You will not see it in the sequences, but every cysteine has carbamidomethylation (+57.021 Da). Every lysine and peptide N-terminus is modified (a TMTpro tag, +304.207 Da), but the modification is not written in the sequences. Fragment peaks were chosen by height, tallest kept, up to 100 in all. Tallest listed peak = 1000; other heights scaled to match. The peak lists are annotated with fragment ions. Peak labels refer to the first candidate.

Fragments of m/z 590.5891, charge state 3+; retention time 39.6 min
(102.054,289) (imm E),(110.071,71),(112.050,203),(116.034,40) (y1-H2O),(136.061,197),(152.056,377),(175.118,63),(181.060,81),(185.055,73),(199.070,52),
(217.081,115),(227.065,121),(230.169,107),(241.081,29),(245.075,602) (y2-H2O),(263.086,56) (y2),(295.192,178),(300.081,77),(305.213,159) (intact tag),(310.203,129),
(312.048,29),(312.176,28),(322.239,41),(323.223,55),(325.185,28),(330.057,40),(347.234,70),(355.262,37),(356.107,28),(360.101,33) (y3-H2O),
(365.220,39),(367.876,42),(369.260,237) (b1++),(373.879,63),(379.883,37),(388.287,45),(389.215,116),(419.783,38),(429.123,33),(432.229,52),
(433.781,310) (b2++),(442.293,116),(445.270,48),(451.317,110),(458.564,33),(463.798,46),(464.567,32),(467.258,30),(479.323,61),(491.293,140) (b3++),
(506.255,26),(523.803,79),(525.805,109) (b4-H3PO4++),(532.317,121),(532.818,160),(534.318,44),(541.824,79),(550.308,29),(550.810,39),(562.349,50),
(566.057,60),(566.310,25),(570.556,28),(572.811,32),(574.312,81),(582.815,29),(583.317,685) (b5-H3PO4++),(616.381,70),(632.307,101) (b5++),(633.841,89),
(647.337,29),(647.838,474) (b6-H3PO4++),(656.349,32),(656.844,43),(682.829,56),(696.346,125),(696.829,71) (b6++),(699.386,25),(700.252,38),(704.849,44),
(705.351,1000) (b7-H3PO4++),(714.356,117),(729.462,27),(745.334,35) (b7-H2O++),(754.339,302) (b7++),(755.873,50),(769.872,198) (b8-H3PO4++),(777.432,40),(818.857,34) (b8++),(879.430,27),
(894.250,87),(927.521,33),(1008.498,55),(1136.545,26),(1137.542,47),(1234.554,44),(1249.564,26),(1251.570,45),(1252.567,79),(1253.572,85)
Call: KEDS[+79.9663]DEDED 99%
Molecular formula: C56[13C]14H111N12[15N]4O34P | Mass error: -4.7 ppm | Bond coverage: 7 of 8 | Peptide ends: one end was not made by the enzyme | Order not fixed by the main ion series: S4-D5

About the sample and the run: The sample: fraction: 1. Proteolytic enzyme: trypsin. Acquired with HCD fragmentation.